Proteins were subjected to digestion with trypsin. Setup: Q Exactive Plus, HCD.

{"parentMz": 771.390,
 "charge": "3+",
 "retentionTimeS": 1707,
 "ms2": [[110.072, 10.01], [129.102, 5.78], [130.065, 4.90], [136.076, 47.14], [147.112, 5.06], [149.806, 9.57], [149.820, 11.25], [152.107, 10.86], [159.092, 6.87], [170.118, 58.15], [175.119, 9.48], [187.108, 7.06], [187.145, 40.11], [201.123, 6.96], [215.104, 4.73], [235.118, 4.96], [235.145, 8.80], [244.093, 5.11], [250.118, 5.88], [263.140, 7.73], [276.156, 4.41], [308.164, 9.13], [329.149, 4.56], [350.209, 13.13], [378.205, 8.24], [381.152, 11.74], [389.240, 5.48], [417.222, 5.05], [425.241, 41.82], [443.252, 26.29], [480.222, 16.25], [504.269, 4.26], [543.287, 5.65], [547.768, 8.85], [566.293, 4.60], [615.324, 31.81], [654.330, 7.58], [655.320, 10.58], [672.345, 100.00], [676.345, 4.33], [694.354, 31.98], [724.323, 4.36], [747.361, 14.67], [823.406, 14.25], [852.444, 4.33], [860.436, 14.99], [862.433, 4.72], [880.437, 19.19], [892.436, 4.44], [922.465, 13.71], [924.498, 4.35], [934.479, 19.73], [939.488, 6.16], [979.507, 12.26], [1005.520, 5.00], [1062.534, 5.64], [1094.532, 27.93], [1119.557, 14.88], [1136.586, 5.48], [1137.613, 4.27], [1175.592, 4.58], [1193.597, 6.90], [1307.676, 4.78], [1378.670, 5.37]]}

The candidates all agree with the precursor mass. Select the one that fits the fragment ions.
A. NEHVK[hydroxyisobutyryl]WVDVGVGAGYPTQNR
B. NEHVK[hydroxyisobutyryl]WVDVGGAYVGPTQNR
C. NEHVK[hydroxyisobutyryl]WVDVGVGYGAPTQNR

(B)

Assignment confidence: very likely, 90%
Fragment annotation: 110.072 -> immonium H; 136.076 -> immonium Y; 159.092 -> immonium W; 175.119 -> y1; 187.108 -> int(VD-CO); 215.104 -> int(VD); 235.145 -> int(YV-CO); 244.093 -> b2; 263.140 -> int(YV); 308.164 -> y5^2; 329.149 -> int(DVGG); 381.152 -> b3; 417.222 -> y3; 480.222 -> b4; 547.768 -> b8^2; 615.324 -> y5; 654.330 -> b11^2; 655.320 -> y6-NH3; 672.345 -> y6; 676.345 -> b5-H2O; 694.354 -> b5; 852.444 -> a6; 862.433 -> b6-H2O; 880.437 -> b6; 934.479 -> y8; 979.507 -> b7; 1005.520 -> y9; 1062.534 -> y10; 1094.532 -> b8; 1119.557 -> y11; 1175.592 -> b9-H2O; 1193.597 -> b9; 1378.670 -> b12